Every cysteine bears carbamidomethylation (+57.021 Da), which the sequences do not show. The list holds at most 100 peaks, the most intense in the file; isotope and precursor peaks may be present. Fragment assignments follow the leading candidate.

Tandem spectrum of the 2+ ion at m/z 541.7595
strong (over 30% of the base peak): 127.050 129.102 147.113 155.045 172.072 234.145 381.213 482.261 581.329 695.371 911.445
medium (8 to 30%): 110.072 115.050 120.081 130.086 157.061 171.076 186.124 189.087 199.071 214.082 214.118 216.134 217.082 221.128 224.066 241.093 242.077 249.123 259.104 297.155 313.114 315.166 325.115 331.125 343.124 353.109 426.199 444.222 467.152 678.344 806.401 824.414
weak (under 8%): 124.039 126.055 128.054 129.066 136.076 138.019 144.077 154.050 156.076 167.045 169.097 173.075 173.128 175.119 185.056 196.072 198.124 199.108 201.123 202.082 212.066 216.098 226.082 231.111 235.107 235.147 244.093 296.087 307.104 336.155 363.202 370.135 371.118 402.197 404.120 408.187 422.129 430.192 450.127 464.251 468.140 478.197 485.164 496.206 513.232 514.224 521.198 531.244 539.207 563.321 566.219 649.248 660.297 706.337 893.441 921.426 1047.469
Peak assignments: y1 +K 147.11, y2 +S 234.15, y3 +F 381.21, y4 +T 482.26, y5 +V 581.33, y6 +N 695.37, y7 +E 824.41, y8 +S 911.45, b2 +GN 172.07, b3 +S 259.10, y1-H2O 129.10, y1-NH3 130.09, y2-H2O 216.13, y3-H2O 363.20, y4-H2O 464.25, y5-H2O 563.32, y6-NH3 678.34, y7-H2O 806.40, y8-H2O 893.44, b2-NH3 155.05, b3-H2O 241.09, b3-NH3 242.08, b4-H2O 370.14, b4-NH3 371.12, b5-NH3 485.16, a2 144.08, a3 231.11, int(VT-CO) 173.13, int(NV-CO) 186.12, int(SE-CO) 189.09, int(SE-H2O) 199.07, int(VT) 201.12, int(NS) 202.08, int(NV) 214.12, int(EN-CO) 216.10, int(SE) 217.08, int(TF-CO) 221.13, int(EN-H2O) 226.08, int(FS) 235.11, int(EN) 244.09, int(TF) 249.12, int(NVT-H2O) 297.16, int(NSE-H2O) 313.11, int(NVT) 315.17, int(NSE) 331.13, int(TFS) 336.16, int(SENV) 430.19, F immonium 120.08, b2 isotope 173.08, y2 isotope 235.15
Peptide: GNSENVTFSK (prob. 0.99)
Modified residues: none
Elemental formula: C45H71N13O18
Monoisotopic mass: 1081.5040 Da
Precursor mass error: +0.4 ppm
Matched intensity: 73%
Backbone bonds with an ion: 8 of 9
Residues the ladder does not order: G1-N2

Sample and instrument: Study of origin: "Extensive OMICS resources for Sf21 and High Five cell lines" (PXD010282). The study's record names Spodoptera frugiperda and Trichoplusia ni. Recorded for this sample: strain: Sf21; material: cells; extract: tryptic peptides, high pH reversed-phase prefractionated; method: MaxQuant Andromeda peak list, HCD FTMS. Cleavage enzyme: trypsin. Multiply charged fragments may be listed at their singly charged m/z, since the data were charge-deconvoluted.